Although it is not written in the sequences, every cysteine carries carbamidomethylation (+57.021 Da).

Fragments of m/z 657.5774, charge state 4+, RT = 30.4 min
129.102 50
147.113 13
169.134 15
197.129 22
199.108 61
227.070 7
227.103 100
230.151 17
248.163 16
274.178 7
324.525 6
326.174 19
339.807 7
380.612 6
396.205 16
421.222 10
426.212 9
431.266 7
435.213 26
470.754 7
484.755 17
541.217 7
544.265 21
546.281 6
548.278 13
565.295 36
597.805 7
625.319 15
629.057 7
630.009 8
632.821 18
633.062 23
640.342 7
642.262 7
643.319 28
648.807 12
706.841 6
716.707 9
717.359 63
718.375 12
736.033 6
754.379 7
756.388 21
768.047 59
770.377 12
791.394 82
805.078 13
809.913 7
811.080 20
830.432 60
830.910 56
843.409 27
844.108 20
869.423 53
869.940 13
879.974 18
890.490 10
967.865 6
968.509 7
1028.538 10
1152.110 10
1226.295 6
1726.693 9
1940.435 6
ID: VPEPGCTKVPEPGCTKVPEPGYTK
Confidence in the match: 90%
Competing matches: none
Explained intensity: 44%; Measured neutral mass: 2626.280 Da; Residues whose order the peaks leave open: P4-K8, P10-E11, P12-V17, P18-E19, P20-Y22
Assignments: {"y(1)-H2O": 129.10, "y(1)": 147.11, "a(2)": 169.13, "b(2)": 197.13, "y(2)-H2O": 230.15, "y(2)": 248.16, "b(3)": 326.17, "y(7) 2+": 396.21, "b(8)-H2O 2+": 426.21, "b(8) 2+": 435.21, "b(9) 2+": 484.76, "y(5)-NH3": 548.28, "y(5)": 565.30, "b(11) 2+": 597.81, "y(13) 2+": 717.36, "y(21) 3+": 768.05, "y(7)": 791.39, "y(23) 3+": 843.41, "b(8)": 869.42}

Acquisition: The biological material was derived from Homo sapiens. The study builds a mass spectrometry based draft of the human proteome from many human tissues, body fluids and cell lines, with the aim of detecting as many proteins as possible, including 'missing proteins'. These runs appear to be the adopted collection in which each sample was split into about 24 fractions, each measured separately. Protease: trypsin. Fragmentation was done with HCD.